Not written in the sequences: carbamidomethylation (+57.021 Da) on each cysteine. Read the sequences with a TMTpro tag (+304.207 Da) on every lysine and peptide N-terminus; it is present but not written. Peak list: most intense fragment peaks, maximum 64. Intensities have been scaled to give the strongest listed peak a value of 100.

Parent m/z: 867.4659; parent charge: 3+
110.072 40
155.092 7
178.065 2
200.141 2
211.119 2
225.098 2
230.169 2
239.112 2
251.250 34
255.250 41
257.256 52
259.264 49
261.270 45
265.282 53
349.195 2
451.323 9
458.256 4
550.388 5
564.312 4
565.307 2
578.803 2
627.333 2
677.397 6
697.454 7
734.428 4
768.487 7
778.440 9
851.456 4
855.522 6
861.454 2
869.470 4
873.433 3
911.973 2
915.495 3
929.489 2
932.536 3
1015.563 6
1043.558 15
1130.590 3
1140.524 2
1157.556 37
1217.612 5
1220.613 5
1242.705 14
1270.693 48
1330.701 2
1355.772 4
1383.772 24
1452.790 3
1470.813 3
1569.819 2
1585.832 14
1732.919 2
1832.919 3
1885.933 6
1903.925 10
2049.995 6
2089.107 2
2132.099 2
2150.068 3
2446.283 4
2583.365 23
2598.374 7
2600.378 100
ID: GAMITHQNIISDCSAFVK - very high
Elemental formula: C101[13C]14H188N26[15N]4O33S2 | Share of listed intensity explained: 46% | Bond coverage: 14 of 17 | Measured neutral mass: 2599.376 Da
Peaks accounted for:
* 2600.378 = prec
* 1270.693 = b9
* 110.072 = imm. H
* 1383.772 = b10
* 1043.558 = b7
* 1585.832 = b12
* 1903.925 = b15
* 451.323 = y1
* 778.440 = b5
* 697.454 = y3
* 768.487 = y4
* 677.397 = b4
* 855.522 = y5
* 1015.563 = y6
* 1885.933 = b15-H2O
* 550.388 = y2
* 1217.612 = y8
* 1355.772 = a10
* 564.312 = b3
* 458.256 = b6²⁺
* 1832.919 = b14
* 873.433 = b13²⁺
* 1452.790 = b11-H2O
* 1470.813 = b11
* 2150.068 = b17
* 915.495 = b6
* 1130.590 = y7
* 911.973 = y13²⁺
* 861.454 = prec-H2O³⁺
* 627.333 = b9-NH3²⁺
* 1330.701 = y9

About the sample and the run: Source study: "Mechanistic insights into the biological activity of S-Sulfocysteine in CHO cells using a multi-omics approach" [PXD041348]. The biological source of the sample is Cricetulus griseus. Experimental condition: run type: fraction series; strain: CHO-K1 GS; material: cells; extract: tryptic peptides, high pH reversed-phase fraction; fraction: fraction 4. Proteins were cut into peptides with trypsin. MS used: timsTOF Pro.